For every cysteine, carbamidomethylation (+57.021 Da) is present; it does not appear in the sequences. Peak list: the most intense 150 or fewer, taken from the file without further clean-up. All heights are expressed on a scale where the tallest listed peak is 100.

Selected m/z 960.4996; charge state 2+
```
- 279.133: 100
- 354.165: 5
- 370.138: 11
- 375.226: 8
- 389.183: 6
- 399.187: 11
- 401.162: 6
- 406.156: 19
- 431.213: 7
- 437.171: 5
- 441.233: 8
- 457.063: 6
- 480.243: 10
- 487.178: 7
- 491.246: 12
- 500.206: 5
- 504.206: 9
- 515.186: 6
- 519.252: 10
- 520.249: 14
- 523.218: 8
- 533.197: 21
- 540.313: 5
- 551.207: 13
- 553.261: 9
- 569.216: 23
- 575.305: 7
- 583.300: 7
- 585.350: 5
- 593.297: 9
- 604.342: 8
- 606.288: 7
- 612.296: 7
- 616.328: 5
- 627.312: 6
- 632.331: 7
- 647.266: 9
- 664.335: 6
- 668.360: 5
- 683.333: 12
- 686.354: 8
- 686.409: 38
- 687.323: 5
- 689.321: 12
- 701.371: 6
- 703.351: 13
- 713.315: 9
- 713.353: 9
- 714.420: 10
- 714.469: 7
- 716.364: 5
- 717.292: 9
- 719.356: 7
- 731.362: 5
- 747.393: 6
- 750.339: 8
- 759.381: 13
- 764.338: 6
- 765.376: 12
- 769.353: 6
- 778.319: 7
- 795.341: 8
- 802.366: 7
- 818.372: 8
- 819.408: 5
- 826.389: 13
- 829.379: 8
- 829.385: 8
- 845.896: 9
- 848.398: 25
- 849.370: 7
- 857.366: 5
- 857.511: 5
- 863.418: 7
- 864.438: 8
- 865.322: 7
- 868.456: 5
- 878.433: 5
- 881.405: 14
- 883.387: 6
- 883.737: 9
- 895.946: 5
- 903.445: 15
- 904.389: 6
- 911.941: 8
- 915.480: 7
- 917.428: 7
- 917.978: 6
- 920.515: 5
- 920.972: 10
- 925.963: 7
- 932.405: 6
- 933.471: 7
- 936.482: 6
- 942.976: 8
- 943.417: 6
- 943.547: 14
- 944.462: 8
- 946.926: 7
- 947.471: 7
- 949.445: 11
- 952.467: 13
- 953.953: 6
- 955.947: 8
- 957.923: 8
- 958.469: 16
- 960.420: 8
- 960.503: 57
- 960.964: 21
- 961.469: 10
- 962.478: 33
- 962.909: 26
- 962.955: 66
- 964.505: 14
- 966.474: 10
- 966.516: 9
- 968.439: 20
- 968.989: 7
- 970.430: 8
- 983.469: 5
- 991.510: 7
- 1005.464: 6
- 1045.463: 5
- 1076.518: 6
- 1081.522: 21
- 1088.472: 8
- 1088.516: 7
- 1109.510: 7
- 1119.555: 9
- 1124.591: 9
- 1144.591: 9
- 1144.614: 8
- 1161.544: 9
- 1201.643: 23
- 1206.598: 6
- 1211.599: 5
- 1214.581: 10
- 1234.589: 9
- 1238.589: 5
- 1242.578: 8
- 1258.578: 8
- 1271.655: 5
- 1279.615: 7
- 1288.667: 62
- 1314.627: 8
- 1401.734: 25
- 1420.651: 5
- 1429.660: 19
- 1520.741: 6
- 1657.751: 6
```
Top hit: FEEIISGSNSGLPTIEVK (99%)
Calculated mass: 1918.9888 Da; Mass error: -2.1 ppm; Matched intensity: 19%; Bond coverage: 9 of 17; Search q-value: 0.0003; Measured neutral mass: 1918.985 Da
Matched peaks: {"375.23": "y3", "406.16": "b3", "519.25": "b4", "632.33": "b5", "686.41": "y6", "701.37": "y14++", "719.36": "b6", "863.42": "b8", "943.55": "y9", "960.50": "prec++", "1144.61": "y11", "1201.64": "y12", "1206.60": "a12", "1234.59": "b12", "1271.66": "y13-NH3", "1288.67": "y13", "1314.63": "b13-NH3", "1401.73": "y14"}

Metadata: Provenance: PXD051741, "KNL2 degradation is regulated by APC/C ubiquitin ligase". This sample is of Arabidopsis thaliana origin. Recorded for this sample: extract: IgG bead affinity purification, in-gel tryptic digest. Digest: trypsin. The instrument in this experiment was maXis.